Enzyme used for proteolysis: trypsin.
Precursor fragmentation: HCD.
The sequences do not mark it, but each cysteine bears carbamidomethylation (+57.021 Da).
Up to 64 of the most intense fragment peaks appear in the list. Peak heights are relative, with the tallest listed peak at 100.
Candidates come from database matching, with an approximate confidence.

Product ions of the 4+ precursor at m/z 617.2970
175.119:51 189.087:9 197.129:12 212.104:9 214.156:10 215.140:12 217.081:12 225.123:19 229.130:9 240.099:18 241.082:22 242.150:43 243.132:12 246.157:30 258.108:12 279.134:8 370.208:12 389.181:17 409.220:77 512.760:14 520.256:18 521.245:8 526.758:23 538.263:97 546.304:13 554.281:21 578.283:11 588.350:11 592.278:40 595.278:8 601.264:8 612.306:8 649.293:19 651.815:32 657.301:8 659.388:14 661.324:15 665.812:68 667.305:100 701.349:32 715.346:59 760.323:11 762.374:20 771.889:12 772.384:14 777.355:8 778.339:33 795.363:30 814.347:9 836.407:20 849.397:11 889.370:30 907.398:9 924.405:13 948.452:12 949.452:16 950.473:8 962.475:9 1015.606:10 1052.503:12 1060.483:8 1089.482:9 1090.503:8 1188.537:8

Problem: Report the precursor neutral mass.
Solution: That works out to 2465.159 Da: (m/z − 1.00728) × 4.

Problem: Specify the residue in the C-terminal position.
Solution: Arginine, i.e. R.

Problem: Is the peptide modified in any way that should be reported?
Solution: No, nothing to report.

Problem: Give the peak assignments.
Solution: 175.119 [y1]; 214.156 [a2]; 215.140 [LE-CO internal]; 225.123 [b2-NH3]; 229.130 [y2-NH3]; 240.099 [EQ-H2O internal]; 242.150 [b2]; 243.132 [LE internal]; 246.157 [y2]; 258.108 [EQ internal]; 370.208 [b3]; 389.181 [y6-H2O++]; 409.220 [y3]; 520.256 [y4-H2O]; 526.758 [b8++]; 538.263 [y4]; 592.278 [b9++]; 649.293 [y5-H2O]; 657.301 [b10-NH3++]; 665.812 [b10++]; 667.305 [y5]; 715.346 [b11++]; 771.889 [b12++]; 777.355 [y6-H2O]; 778.339 [y6-NH3]; 795.363 [y6]; 836.407 [b13++]; 924.405 [y7]; 1052.503 [b8]

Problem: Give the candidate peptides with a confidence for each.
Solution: LQQFFNHHMFVLEQEEYAR
ID confidence: very strong, 99%

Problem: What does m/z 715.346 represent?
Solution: Ion b11++ is the peak at m/z 715.346: the first 11 residues (LQQFFNHHMFV), charge 2+.